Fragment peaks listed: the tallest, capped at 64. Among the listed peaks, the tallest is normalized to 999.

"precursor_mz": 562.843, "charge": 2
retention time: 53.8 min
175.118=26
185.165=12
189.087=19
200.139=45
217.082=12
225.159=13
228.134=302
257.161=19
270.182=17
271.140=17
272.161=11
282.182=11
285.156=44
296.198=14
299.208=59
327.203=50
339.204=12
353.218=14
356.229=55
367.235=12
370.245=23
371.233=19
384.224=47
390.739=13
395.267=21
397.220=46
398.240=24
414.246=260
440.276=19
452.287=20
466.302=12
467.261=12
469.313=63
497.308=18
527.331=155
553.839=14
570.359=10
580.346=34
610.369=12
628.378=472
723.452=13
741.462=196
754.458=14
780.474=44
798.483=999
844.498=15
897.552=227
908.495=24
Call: GGIVGLTLPAAR
Estimated confidence: near certain, 99%
Mods: none | Calculated monoisotopic mass: 1123.6713 Da | Backbone bonds with an ion: 7 of 11 | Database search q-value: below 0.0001 | From protein: 3-oxoacyl-[acyl-carrier-protein] reductase FabG (fabG1, A0A0D8FXX1) | Species: Ferrimicrobium acidiphilum | Measured neutral mass: 1123.671 Da
Fragment matches: 175.12 y1 +R; 414.25 y4 +PAA; 527.33 y5 +L; 628.38 y6 +T; 741.46 y7 +L; 371.23 y7++; 798.48 y8 +G; 897.55 y9 +V; 228.13 b3 +GGI; 327.20 b4 +V; 384.22 b5 +G; 497.31 b6 +L; 397.22 y4-NH3; 610.37 y6-H2O; 723.45 y7-H2O; 780.47 y8-H2O; 390.74 y8-H2O++; 440.28 y9-H2O++; 580.35 b7-H2O; 200.14 a3; 299.21 a4; 356.23 a5; 469.31 a6; 553.84 precursor-H2O++; 270.18 int(GIV); 272.16 int(GLT); 282.18 int(LPA); 353.22 int(LPAA)

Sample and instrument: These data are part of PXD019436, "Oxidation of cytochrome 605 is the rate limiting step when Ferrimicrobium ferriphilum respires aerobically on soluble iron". The sample material stems from Ferrimicrobium acidiphilum DSM 19497. Sample conditions: strain: DSM 19497; material: cells. The enzyme used for digestion was trypsin. How were the spectra acquired? On Orbitrap Fusion, using HCD.